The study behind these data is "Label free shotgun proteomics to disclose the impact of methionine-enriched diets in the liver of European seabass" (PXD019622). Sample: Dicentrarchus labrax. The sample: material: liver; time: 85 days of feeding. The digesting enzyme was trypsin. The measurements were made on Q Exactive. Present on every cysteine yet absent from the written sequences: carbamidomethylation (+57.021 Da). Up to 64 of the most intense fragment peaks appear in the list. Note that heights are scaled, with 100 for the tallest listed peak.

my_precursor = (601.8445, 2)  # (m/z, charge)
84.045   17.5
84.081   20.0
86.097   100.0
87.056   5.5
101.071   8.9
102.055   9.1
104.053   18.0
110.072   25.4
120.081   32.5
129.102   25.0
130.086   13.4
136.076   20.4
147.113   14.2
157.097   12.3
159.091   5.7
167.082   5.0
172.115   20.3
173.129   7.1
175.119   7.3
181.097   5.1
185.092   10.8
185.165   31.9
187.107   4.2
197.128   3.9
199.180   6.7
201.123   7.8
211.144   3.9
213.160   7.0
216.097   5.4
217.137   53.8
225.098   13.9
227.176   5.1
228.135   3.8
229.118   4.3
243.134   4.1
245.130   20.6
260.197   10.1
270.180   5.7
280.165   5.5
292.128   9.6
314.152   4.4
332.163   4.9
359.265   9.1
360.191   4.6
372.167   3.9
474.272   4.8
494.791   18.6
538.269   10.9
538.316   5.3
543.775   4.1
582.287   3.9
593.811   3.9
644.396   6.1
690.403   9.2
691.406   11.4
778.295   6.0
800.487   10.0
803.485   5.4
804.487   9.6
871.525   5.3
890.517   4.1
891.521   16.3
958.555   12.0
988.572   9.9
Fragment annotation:
147.11 → y1 +K
260.20 → y2 +L
359.27 → y3 +V
644.40 → y6 +ADV
800.49 → y8 +GV
871.53 → y9 +A
958.56 → y10 +S
245.13 → b2 +ML
332.16 → b3 +S
129.10 → y1-H2O
130.09 → y1-NH3
314.15 → b3-H2O
217.14 → a2
216.10 → internal SAG
228.14 → internal AGV
84.08 → immonium K-NH3
86.10 → immonium L/I
104.05 → immonium M
Candidate: MLSAGVADVVLK (99%)
Calculated mass: 1201.6740 Da
Mass error: +0.3 ppm
Matched intensity: 43%
Protein: Rap1 GTPase-GDP dissociation stimulator 1 (rap1gds1, A0A8C4GJC4)
Residues: 398-409